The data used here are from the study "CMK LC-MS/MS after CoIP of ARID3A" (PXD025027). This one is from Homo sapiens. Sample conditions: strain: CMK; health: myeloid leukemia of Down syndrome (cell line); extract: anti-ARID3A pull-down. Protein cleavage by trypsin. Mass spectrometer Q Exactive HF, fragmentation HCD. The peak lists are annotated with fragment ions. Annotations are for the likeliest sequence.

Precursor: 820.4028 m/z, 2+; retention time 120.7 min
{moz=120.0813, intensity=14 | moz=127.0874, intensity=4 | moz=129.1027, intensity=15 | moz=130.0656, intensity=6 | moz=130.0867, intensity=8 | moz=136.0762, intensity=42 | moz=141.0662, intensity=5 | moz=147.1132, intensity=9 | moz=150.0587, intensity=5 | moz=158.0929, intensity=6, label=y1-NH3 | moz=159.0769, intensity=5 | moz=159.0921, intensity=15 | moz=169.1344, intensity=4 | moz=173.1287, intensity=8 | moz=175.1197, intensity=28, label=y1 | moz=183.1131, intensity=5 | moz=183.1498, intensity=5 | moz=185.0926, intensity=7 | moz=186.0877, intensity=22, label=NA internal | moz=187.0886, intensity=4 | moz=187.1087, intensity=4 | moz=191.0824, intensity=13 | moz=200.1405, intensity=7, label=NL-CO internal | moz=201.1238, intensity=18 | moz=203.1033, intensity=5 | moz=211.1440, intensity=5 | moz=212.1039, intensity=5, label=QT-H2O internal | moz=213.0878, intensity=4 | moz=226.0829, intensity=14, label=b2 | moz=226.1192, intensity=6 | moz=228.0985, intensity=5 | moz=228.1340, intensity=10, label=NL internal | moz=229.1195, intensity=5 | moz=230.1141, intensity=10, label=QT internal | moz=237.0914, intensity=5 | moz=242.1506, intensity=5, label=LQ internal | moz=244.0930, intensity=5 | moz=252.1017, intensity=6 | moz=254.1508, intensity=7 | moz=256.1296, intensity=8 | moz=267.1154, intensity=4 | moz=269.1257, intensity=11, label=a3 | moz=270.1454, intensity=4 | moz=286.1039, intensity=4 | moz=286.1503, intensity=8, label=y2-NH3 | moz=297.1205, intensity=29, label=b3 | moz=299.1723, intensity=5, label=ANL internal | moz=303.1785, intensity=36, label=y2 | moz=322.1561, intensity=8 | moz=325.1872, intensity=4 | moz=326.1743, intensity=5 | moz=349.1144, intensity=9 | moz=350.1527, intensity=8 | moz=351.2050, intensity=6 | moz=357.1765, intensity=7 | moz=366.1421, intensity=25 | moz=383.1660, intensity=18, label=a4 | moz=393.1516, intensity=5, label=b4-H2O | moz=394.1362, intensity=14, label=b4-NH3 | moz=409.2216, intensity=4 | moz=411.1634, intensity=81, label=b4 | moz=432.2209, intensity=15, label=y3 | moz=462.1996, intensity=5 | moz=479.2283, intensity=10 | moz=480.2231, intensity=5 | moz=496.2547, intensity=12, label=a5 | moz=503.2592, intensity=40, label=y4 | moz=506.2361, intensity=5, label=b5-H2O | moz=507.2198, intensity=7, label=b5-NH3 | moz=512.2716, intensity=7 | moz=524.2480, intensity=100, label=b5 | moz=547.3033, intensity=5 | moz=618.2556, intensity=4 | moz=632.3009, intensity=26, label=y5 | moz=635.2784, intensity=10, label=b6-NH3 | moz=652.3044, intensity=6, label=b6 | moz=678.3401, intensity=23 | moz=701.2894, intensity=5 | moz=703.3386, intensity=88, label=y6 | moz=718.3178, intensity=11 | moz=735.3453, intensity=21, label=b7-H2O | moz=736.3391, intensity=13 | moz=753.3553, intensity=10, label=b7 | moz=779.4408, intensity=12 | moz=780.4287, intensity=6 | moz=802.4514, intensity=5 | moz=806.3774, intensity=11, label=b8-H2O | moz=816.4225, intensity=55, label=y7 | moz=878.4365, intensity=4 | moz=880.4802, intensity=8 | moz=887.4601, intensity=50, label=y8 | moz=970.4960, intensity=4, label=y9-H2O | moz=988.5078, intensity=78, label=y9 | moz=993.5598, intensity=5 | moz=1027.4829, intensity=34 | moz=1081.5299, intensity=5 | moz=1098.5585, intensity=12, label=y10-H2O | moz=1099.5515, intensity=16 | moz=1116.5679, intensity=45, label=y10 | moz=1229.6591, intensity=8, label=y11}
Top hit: (pyro)-QNANLQTAIAEAEQR
Conf.: near certain, 99%
PTMs: cyclisation to pyroglutamate on the N-terminus | Elemental formula: C67H110N22O26 | Calculated mass: 1638.7962 Da | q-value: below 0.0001 | Source protein: Keratin, type II cytoskeletal 2 oral (KRT76, Q01546) | Protein's organism: Homo sapiens | Order not shown by the fragments: Q1-N2